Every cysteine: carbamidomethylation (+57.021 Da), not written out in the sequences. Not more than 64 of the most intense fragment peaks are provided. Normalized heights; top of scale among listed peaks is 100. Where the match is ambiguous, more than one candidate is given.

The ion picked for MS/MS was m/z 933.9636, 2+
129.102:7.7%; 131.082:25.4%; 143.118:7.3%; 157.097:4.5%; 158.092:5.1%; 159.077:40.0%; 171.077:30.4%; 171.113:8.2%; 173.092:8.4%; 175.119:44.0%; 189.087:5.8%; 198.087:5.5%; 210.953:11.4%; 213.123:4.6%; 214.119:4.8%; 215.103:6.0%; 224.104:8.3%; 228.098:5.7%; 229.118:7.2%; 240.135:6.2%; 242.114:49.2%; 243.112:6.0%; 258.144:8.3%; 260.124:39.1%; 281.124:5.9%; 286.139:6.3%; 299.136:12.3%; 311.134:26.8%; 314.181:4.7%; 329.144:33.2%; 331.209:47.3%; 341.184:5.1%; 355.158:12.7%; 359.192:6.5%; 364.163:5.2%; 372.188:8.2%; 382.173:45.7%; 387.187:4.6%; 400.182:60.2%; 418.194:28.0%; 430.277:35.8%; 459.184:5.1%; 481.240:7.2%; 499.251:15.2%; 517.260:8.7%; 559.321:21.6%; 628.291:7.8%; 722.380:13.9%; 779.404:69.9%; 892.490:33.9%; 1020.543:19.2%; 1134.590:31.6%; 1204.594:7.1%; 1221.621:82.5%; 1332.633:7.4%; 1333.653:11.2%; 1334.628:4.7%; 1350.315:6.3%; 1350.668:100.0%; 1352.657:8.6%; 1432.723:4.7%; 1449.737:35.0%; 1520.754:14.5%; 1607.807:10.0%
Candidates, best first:
* SATSAVESNQLGYEVGVR (confidence 99%)
Elemental formula: C78H127N23O30 | Calculated monoisotopic mass: 1865.9119 Da | Mass error: +0.4 ppm | Backbone bonds with an ion: 14 of 17 | Organism: Cupriavidus necator | Order not shown by the fragments: S1-A2, S4-A5, G16-V17
Ion assignments: 129.102 (VG-CO internal), 131.082 (a2), 143.118 (AV-CO internal), 157.097 (VG internal), 158.092 (y1-NH3), 159.077 (b2), 171.077 (TS-H2O internal), 171.113 (AV internal), 173.092 (AT internal), 175.119 (y1), 189.087 (TS internal), 229.118 (VE internal), 240.135 (SAV-H2O internal), 242.114 (b3-H2O), 258.144 (SAV internal), 260.124 (b3), 286.139 (EVG internal), 314.181 (y3-NH3), 329.144 (b4-H2O), 331.209 (y3), 359.192 (TSAV internal), 387.187 (SAVE internal), 400.182 (b5-H2O), 418.194 (b5), 430.277 (y4), 459.184 (ESNQ internal), 499.251 (b6-H2O), 517.260 (b6), 559.321 (y5), 628.291 (b7-H2O), 722.380 (y6), 779.404 (y7), 892.490 (y8), 1020.543 (y9), 1134.590 (y10), 1204.594 (y11-NH3), 1221.621 (y11), 1350.668 (y12), 1449.737 (y13), 1607.807 (y15)

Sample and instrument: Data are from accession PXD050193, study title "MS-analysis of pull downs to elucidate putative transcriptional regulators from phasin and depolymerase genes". The sample was sourced from Cupriavidus necator H16. Sample conditions: strain: Re2058/pCB113 (derived from H16); material: promoter pull-down eluate from crude protein extract; medium: mineral salts medium with canola oil and urea; treatment: promoter DNA pull-down. Proteins were subjected to digestion with trypsin. Measured on Q Exactive HF. The software merged each recognised isotope cluster into one peak at charge 1.